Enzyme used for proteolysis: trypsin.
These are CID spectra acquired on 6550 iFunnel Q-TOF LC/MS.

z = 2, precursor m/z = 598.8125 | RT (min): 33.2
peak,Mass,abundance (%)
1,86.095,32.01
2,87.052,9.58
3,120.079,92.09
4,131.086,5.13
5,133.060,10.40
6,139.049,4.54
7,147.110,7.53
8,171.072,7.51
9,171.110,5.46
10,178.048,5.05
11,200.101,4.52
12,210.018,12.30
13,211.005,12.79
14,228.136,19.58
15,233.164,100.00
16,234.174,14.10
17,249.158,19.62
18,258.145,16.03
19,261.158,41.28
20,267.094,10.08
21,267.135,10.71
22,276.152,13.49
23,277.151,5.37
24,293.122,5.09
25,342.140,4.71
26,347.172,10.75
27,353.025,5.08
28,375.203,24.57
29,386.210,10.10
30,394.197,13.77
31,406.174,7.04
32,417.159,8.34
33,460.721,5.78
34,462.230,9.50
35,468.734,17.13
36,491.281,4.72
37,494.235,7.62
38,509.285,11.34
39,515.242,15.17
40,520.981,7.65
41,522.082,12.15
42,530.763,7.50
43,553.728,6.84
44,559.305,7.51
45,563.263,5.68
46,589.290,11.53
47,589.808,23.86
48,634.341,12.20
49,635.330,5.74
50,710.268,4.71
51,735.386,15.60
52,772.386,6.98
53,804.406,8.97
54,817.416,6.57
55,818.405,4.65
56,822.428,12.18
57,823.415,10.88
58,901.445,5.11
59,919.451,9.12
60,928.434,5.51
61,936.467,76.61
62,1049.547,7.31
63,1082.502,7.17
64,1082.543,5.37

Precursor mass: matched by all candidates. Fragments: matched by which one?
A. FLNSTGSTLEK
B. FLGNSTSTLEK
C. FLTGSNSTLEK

Choose A, FLNSTGSTLEK.

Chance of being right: 99%
Identified fragments: 147.110 is y1 +K; 276.152 is y2 +E; 634.341 is y6; 735.386 is y7 +T; 822.428 is y8 +S; 936.467 is y9 +N; 468.734 is y9^2+; 1049.547 is y10 +L; 261.158 is b2 +FL; 375.203 is b3 +N; 462.230 is b4 +S; 258.145 is y2-H2O; 559.305 is y5-H2O; 804.406 is y8-H2O; 919.451 is y9-NH3; 233.164 is a2; 589.808 is parent-H2O^2+; 228.136 is internal LN; 86.095 is immonium L/I; 120.079 is immonium F